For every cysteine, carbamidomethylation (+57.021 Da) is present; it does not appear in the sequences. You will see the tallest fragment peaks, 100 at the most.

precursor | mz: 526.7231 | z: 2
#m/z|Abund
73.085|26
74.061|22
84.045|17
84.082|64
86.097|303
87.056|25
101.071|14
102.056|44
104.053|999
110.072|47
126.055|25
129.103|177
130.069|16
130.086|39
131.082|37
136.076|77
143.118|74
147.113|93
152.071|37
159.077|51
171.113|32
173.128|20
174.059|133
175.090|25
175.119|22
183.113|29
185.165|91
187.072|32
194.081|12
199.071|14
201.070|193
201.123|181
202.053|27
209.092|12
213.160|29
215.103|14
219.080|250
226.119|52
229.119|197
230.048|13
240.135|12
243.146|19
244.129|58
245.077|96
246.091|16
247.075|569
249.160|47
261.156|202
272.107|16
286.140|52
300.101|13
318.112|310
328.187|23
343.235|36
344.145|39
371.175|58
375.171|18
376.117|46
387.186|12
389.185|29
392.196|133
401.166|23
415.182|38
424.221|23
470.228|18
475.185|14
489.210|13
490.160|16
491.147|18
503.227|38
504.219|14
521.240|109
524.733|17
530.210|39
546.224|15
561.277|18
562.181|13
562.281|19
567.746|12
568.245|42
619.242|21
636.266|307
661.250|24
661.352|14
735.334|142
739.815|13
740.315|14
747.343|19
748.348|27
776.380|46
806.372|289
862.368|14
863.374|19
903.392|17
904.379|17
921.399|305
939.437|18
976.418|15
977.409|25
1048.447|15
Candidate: MDAVDEMNK - high, 99%
Mods: none
Monoisotopic mass: 1051.4314 Da
Cleavages seen: 8 of 8
Neutral mass: 1051.432 Da
Residues the ladder does not order: none
Fragment matches:
- 147.113: y1
- 261.156: y2
- 392.196: y3
- 521.240: y4
- 636.266: y5
- 735.334: y6
- 806.372: y7
- 921.399: y8
- 247.075: b2
- 318.112: b3
- 661.250: b6
- 129.103: y1-H2O
- 130.086: y1-NH3
- 243.146: y2-H2O
- 244.129: y2-NH3
- 375.171: y3-NH3
- 503.227: y4-H2O
- 619.242: y5-NH3
- 903.392: y8-H2O
- 904.379: y8-NH3
- 300.101: b3-H2O
- 219.080: a2
- 143.118: internal-AV-CO
- 159.077: internal-DA-CO
- 171.113: internal-AV
- 187.072: internal-DA
- 215.103: internal-VD
- 245.077: internal-DE
- 246.091: internal-MN
- 286.140: internal-DAV
- 344.145: internal-VDE
- 376.117: internal-DEM
- 401.166: internal-DAVD
- 415.182: internal-AVDE
- 475.185: internal-VDEM
- 490.160: internal-DEMN
- 84.045: immonium E-H2O
- 84.082: immonium K-NH3
- 87.056: immonium N
- 102.056: immonium E
- 104.053: immonium M
Probable second peptide in the scan: VEVISANDGEHGGYK [z=3] - b2 229.119, b3 328.187, y4 424.221, y5 561.277, y7 747.343, y8 862.368, y9 976.418

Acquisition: Sampled organism(s): Photorhabdus laumondii. Enzyme used for proteolysis: trypsin. Which instrument? Q Exactive.